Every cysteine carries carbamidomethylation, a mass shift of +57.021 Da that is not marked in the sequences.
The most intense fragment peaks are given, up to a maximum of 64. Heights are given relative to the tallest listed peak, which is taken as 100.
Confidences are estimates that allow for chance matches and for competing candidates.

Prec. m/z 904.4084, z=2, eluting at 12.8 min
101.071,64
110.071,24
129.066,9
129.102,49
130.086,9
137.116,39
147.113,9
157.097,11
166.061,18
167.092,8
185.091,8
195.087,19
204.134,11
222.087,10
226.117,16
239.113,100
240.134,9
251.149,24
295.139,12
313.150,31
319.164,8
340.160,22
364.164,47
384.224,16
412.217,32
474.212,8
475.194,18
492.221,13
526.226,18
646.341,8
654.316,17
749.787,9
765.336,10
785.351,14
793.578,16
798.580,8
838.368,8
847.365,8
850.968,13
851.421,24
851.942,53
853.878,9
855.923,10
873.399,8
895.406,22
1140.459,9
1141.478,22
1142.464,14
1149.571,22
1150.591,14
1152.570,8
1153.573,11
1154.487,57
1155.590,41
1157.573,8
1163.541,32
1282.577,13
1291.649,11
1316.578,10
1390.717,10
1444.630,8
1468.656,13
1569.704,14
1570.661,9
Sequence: THTGEKPYECIQCGK
Assignment confidence: 99%
Chemical formula: C75H118N22O26S2
Precursor error: -0.4 ppm
Cleavages seen: 10 of 14
Annotated peaks:
147.113	y1 +K
204.134	y2 +G
364.164	y3 +C
492.221	y4 +Q
765.336	y6 +CI
1154.487	y9 +PYE
1282.577	y10 +K
1468.656	y12 +GE
1569.704	y13 +T
785.351	y13^2
853.878	y14^2 +H
239.113	b2 +TH
340.160	b3 +T
526.226	b5 +GE
654.316	b6 +K
1316.578	b11
1444.630	b12 +Q
129.102	y1-H2O
130.086	y1-NH3
474.212	y4-H2O
475.194	y4-NH3
895.406	precursor-H2O^2
412.217	int GEKP
101.071	Imm-Q
110.071	Imm-H

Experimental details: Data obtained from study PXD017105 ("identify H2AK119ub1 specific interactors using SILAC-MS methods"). Sample origin: Homo sapiens. The protease here was trypsin. Spectra from Q Exactive, fragmentation method HCD.